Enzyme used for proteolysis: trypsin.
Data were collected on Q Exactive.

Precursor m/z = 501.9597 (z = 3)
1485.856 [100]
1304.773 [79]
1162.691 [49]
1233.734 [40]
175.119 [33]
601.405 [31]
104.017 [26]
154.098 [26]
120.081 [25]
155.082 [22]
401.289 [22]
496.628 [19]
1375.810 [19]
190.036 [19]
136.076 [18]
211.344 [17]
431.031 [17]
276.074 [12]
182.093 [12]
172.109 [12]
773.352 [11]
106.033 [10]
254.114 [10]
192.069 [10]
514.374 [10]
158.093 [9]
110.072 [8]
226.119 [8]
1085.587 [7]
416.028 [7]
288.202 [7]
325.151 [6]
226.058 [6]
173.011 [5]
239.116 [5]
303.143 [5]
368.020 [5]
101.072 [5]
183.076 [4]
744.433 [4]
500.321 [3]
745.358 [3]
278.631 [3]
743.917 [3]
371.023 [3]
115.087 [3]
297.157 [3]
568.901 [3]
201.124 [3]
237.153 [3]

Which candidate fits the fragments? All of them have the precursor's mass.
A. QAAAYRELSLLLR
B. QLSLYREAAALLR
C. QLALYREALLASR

Final answer: A, QAAAYRELSLLLR. Matched b and y ions: 10 for A, 4 for B and 2 for C.

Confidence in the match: confident, 99%
Interpreted peaks: a1 (101.07), imm Y (136.08), y1-NH3 (158.09), a2 (172.11), y1 (175.12), b2-H2O (182.09), b2-NH3 (183.08), int LS (201.12), b3-NH3 (254.11), y2 (288.20), b4-NH3 (325.15), y3 (401.29), y8++ (500.32), y4 (514.37), y5 (601.41), b7-NH3 (773.35), b10-H2O (1085.59), y9 (1162.69), y10 (1233.73), y11 (1304.77), y12 (1375.81)